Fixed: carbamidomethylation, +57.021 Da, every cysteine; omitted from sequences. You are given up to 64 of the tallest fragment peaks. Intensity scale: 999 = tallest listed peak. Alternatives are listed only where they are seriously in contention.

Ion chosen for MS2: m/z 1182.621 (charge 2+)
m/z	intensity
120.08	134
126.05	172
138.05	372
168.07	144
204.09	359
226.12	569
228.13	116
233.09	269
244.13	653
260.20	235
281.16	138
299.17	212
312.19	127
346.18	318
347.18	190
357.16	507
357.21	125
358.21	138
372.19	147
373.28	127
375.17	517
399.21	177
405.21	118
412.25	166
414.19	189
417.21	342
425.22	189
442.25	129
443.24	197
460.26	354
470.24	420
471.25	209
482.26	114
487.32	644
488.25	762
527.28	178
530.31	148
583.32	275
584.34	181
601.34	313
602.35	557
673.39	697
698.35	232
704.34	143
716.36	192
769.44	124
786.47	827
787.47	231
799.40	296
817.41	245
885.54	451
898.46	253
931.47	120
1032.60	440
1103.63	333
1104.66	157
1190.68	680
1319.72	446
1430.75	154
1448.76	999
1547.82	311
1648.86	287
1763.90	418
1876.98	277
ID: AATMLLDTVEESAFVLADNLLK (confidence 99%)
Mods: none
Molecular formula: C105H174N24O35S
Calculated mass: 2363.2294 Da
Matched intensity: 80%
Backbone bonds with an ion: 18 of 21
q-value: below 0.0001
Protein match: Adhesion G protein-coupled receptor L3 (Adgrl3, Q80TS3)
Residues: 733-754
Taxon: Mus musculus
Order taken from the database: A1-T3, L21-K22
Marked peaks:
260.20: y(2)
373.28: y(3)
487.32: y(4)
602.35: y(5)
673.39: y(6)
786.47: y(7)
885.54: y(8)
1032.60: y(9)
1103.63: y(10)
1190.68: y(11)
1319.72: y(12)
1448.76: y(13)
1547.82: y(14)
1648.86: y(15)
1763.90: y(16)
1876.98: y(17)
244.13: b(3)
375.17: b(4)
488.25: b(5)
601.34: b(6)
716.36: b(7)
817.41: b(8)
584.34: y(5)-H2O
769.44: y(7)-NH3
1430.75: y(13)-H2O
226.12: b(3)-H2O
357.16: b(4)-H2O
470.24: b(5)-H2O
583.32: b(6)-H2O
698.35: b(7)-H2O
799.40: b(8)-H2O
898.46: b(9)-H2O
347.18: a(4)
460.26: a(5)
228.13: int NL
233.09: int TM
346.18: int TML
358.21: int MLL
405.21: int SAFV
414.19: int LADN
417.21: int ATML
120.08: immonium F

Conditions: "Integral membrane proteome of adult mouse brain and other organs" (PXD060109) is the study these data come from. The sample under study is from Mus musculus. The sample: genotype: wild type; material: forebrain; extract: integral membrane fraction (carbonate-extracted); time: adult. Enzyme: trypsin.